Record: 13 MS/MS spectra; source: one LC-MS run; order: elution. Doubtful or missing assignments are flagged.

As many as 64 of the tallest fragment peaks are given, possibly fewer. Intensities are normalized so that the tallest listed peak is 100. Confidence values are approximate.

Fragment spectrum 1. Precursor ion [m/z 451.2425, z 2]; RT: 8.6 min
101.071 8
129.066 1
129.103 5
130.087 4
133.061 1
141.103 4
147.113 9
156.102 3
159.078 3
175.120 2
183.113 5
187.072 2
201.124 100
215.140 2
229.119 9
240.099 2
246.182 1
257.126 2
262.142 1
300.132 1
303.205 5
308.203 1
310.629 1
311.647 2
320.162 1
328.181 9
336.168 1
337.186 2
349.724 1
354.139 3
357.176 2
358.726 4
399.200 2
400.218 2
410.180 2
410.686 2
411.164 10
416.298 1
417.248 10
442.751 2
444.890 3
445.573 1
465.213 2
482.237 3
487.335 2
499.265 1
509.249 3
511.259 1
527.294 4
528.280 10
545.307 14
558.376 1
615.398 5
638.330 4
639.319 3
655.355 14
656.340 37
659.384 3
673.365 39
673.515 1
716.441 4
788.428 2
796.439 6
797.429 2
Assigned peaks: 101.071 imm. Q | 129.103 y1-H2O | 130.087 y1-NH3 | 147.113 y1 | 201.124 a2 | 229.119 b2 | 246.182 y2 | 257.126 internal QQ | 300.132 internal QNG | 303.205 y3 | 337.186 y6^2 | 357.176 b3 | 399.200 internal QNGV | 400.218 y4-NH3 | 417.248 y4 | 528.280 y5-NH3 | 545.307 y5 | 656.340 y6-NH3 | 673.365 y6
Sequence: DIQQNGVK
Confidence in the match: high
PTMs: none | Monoisotopic mass: 900.4665 Da | Order not shown by the fragments: D1-I2

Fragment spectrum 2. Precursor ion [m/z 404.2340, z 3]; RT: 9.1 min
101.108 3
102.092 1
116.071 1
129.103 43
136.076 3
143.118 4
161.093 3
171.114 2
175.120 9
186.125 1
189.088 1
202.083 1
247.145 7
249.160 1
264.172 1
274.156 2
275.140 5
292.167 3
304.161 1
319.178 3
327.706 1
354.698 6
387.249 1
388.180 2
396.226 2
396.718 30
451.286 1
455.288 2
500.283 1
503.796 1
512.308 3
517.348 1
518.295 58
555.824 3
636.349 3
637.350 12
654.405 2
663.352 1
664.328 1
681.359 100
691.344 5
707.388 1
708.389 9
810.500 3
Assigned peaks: -
Sequence: not identified

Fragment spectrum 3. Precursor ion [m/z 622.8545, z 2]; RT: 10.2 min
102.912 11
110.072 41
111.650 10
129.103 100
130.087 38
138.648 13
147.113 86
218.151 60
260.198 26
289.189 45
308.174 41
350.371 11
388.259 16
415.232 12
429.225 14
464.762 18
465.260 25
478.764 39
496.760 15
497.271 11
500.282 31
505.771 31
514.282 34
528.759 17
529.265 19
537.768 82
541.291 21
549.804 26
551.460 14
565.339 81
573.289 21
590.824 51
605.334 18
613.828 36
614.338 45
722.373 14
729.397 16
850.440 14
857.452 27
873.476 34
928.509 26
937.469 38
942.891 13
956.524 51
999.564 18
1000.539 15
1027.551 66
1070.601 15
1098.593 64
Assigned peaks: 129.103 y1-H2O | 130.087 y1-NH3 | 147.113 y1 | 218.151 y2 | 289.189 y3 | 388.259 y4 | 429.225 b7^2 | 478.764 b8^2 | 505.771 b9-NH3^2 | 514.282 b9^2 | 541.291 b10-NH3^2 | 549.804 b10^2 | 565.339 y10^2 | 614.338 p-NH3^2 | 729.397 b6 | 857.452 b7 | 956.524 b8 | 999.564 a9 | 1027.551 b9 | 1070.601 a10 | 1098.593 b10
Sequence: DKSRLEQVAAK
Confidence in the match: high
PTMs: none | Monoisotopic mass: 1243.6884 Da | Order not shown by the fragments: K2-E6

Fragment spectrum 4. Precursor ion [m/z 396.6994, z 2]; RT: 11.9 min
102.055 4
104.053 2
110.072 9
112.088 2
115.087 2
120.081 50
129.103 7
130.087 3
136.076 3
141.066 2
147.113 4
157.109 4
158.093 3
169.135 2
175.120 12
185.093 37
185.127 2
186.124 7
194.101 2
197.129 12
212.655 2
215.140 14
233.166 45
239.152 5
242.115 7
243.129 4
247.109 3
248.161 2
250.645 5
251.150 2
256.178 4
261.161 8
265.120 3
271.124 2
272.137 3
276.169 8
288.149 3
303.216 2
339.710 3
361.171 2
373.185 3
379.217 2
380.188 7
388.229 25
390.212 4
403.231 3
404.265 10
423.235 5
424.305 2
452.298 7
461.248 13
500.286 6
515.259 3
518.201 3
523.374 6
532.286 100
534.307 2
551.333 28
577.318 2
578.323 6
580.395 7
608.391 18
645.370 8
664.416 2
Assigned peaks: -
Sequence: unidentified

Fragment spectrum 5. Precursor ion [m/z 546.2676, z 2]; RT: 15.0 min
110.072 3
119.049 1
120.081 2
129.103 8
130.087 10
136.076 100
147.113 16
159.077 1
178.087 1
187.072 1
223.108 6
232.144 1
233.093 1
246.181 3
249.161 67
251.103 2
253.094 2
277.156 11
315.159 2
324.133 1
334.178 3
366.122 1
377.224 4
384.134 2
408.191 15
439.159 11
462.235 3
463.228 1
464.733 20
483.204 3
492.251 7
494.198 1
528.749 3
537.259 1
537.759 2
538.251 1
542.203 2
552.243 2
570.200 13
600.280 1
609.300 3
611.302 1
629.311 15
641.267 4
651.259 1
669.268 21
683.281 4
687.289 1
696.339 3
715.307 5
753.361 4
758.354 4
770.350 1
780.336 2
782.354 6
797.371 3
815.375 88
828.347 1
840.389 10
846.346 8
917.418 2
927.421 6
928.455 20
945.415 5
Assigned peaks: -
Sequence: unidentified

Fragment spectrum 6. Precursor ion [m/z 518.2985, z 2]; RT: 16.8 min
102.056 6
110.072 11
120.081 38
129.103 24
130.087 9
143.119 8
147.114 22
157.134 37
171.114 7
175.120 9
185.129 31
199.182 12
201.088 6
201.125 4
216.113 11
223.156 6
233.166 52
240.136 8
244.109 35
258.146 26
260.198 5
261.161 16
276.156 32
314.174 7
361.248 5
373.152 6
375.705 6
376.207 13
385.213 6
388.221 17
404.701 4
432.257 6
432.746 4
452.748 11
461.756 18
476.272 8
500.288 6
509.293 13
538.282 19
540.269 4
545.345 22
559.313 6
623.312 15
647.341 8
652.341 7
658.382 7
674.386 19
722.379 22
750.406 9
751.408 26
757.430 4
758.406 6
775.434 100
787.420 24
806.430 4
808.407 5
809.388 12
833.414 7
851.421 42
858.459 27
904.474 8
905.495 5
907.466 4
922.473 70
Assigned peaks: 102.056 imm. E | 120.081 imm. F | 129.103 y1-H2O | 130.087 y1-NH3 | 147.114 y1 | 233.166 a2 | 258.146 y2-H2O | 261.161 b2 | 276.156 y2 | 388.221 y6^2 | 432.257 y3 | 452.748 y7-H2O^2 | 461.756 y7^2 | 500.288 internal TEIR | 509.293 p-H2O^2 | 545.345 y4 | 674.386 y5 | 757.430 y6-H2O | 758.406 y6-NH3 | 775.434 y6
Sequence: IFTEIREK
Confidence in the match: very high
PTMs: none | Monoisotopic mass: 1034.5760 Da | Order not shown by the fragments: none
Probably mixed in: IAEVM(+15.99)DTLK (2+), giving 185.129 b2 | 260.198 y2 | 314.174 b3 | 361.248 y3 | 476.272 y4 | 623.312 y5 | 722.379 y6 | 851.421 y7

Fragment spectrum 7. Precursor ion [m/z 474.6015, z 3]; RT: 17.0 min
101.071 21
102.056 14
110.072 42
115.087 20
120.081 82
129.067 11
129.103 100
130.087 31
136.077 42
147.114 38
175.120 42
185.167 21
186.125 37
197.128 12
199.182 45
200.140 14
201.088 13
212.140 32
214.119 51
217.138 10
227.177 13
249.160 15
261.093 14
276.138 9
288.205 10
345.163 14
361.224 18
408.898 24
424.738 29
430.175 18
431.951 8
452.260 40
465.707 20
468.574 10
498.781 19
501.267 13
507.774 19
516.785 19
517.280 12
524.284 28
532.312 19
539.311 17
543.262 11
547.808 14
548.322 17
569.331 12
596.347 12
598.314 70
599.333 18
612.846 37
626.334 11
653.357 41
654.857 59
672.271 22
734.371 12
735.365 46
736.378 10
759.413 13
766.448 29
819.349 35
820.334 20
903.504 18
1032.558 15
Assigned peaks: 101.071 imm. Q | 102.056 imm. E | 110.072 imm. H | 129.103 y1-H2O | 130.087 y1-NH3 | 136.077 imm. Y | 147.114 y1 | 199.182 a2 | 227.177 b2 | 430.175 internal YEH | 452.260 y7^2 | 507.774 y8-H2O^2 | 516.785 y8^2 | 543.262 internal LYEH | 598.314 y9^2 | 653.357 y5 | 654.857 y10^2 | 766.448 y6 | 903.504 y7 | 1032.558 y8
Sequence: ILYEHLYQSKK
Confidence in the match: very high
PTMs: none | Monoisotopic mass: 1420.7715 Da | Order not shown by the fragments: Y7-K10

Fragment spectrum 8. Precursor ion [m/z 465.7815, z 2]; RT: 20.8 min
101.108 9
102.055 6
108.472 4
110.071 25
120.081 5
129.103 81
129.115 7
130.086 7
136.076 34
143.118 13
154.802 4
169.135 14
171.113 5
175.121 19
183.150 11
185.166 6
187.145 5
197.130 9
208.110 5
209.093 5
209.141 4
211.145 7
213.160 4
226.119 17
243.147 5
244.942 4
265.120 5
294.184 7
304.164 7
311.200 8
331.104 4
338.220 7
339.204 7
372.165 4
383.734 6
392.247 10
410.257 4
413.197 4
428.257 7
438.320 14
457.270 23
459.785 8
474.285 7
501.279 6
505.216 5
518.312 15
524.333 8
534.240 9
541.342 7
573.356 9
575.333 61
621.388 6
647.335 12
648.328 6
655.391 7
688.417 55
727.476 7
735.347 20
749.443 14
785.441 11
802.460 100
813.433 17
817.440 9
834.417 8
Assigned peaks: 101.108 a1 | 120.081 imm. F | 129.115 imm. R | 226.119 b2-NH3 | 243.147 b2 | 338.220 b3-H2O | 339.204 b3-NH3 | 410.257 internal GPVR | 457.270 p-NH3^2 | 501.279 y4-NH3 | 518.312 y4 | 575.333 y5 | 688.417 y6 | 785.441 y7-NH3 | 802.460 y7
Sequence: KNLGPVRF
Confidence in the match: high
PTMs: none | Monoisotopic mass: 929.5447 Da | Order not shown by the fragments: P5-F8

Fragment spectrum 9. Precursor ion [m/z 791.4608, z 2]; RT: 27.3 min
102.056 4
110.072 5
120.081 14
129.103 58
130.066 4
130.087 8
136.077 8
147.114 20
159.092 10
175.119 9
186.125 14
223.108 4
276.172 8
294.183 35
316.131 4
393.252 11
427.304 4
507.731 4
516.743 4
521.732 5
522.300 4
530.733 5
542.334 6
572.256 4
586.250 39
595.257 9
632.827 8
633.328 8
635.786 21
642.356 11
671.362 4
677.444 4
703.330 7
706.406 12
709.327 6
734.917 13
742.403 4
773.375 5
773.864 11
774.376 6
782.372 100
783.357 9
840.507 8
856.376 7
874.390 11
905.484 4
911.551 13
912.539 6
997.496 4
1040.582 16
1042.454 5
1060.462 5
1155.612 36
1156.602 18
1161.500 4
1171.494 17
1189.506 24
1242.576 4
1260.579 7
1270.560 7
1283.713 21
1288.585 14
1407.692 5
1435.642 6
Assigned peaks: -
Sequence: unassigned

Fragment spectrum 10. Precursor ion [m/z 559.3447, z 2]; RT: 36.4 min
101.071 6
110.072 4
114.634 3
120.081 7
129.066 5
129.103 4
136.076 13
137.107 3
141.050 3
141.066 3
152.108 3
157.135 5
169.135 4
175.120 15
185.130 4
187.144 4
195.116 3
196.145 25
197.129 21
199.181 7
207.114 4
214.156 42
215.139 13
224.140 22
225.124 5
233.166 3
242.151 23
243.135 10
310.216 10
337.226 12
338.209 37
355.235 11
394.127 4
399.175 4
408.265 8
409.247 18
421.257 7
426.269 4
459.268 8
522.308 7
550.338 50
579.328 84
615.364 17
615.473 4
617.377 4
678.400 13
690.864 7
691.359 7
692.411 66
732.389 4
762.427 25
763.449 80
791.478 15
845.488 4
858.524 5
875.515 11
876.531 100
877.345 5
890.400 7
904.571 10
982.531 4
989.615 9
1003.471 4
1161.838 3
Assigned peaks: -
Sequence: none found

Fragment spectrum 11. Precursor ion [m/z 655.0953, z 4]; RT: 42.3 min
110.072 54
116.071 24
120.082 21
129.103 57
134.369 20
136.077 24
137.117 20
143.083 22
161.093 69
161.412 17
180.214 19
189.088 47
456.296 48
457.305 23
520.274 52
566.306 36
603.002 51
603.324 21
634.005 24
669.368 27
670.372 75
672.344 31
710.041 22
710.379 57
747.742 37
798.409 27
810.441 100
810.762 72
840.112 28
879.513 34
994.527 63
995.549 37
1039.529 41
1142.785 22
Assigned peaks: 110.072 imm. H | 120.082 imm. F | 136.077 imm. Y | 161.093 a2 | 189.088 b2 | 456.296 y4 | 566.306 y9^2 | 634.005 y16^3 | 672.344 y17^3 | 710.041 y18^3 | 747.742 y19^3 | 810.441 y21^3 | 879.513 y7 | 994.527 y8
Sequence: TSSTLIDGRPVDMLHDFYIPALR
Confidence in the match: high
PTMs: none | Monoisotopic mass: 2616.3370 Da | Order not shown by the fragments: T1-S2, S3-T4, G8-L14, F17-I19, P20-R23

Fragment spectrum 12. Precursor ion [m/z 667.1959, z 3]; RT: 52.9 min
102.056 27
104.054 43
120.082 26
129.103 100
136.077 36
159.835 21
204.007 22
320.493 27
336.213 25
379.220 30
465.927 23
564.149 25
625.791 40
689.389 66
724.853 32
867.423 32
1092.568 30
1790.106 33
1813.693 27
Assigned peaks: -
Sequence: no confident match

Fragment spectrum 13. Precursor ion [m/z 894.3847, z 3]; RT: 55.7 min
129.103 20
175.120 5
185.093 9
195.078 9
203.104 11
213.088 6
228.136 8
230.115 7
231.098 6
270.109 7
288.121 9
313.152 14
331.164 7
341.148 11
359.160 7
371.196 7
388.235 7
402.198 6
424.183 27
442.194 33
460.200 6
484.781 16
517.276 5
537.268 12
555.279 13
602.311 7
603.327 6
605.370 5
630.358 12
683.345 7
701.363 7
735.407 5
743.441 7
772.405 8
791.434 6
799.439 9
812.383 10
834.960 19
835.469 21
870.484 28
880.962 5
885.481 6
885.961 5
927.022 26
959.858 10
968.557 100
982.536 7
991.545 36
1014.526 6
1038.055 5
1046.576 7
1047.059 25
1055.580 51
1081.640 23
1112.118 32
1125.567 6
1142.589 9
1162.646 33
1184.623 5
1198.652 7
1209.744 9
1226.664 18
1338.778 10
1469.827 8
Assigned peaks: -
Sequence: no peptide assigned

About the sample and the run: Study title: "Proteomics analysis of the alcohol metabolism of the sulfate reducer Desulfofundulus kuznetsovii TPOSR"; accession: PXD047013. The analysed material came from Desulfofundulus sp. TPOSR. Experimental condition: strain: TPOSR (DSM 110707); genome: GCF_011393055.1; material: cells; treatment: lactate (20 mM) as electron donor; time: mid-exponential phase. For digestion, trypsin was used. MS instrument: Orbitrap Exploris 480 | fragmentation: HCD.